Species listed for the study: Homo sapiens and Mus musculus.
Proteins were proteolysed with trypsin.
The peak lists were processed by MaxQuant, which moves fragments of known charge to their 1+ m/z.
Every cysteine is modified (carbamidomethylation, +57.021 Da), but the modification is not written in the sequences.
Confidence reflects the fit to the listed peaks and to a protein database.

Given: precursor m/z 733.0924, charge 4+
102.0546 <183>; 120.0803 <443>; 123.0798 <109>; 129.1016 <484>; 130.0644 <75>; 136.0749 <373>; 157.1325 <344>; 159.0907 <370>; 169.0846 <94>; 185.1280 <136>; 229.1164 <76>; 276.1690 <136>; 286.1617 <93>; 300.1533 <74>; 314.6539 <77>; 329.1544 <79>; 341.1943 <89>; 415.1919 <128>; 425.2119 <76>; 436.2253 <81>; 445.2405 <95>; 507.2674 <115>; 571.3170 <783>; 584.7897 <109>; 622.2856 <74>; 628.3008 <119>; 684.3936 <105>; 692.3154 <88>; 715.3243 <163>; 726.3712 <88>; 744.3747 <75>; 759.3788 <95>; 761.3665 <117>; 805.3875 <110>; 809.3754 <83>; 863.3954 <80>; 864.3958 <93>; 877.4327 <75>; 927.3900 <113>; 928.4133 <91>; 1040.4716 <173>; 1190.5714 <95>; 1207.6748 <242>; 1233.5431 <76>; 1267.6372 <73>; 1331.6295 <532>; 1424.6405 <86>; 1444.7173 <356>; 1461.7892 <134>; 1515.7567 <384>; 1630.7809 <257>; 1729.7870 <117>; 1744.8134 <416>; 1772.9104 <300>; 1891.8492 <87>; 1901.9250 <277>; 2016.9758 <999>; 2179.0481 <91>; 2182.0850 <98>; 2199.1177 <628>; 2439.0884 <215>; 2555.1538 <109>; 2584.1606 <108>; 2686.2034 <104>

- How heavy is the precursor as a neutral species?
  2928.340 Da; that is (m/z − 1.00728) times 4.

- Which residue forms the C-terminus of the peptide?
  That is arginine (R).

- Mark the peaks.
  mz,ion
1331.6295,y12
120.0803,imm F
1744.8134,y16
1515.7567,y14
136.0749,imm Y
1444.7173,y13
1630.7809,y15
102.0546,imm E
1040.4716,y10
276.1690,b2
761.3665,b6
507.2674,y5
927.3900,y9
584.7897,y11^2
864.3958,y16-NH3^2
1891.8492,y17
436.2253,y4
863.3954,y9-CH4SO
300.1533,DAL internal
622.2856,y6
1267.6372,y12-CH4SO

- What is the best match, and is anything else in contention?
  FKLEENYNM[+15.9949]NDALYKLGM[+15.9949]TDAFGGR
Chance of being right: 99%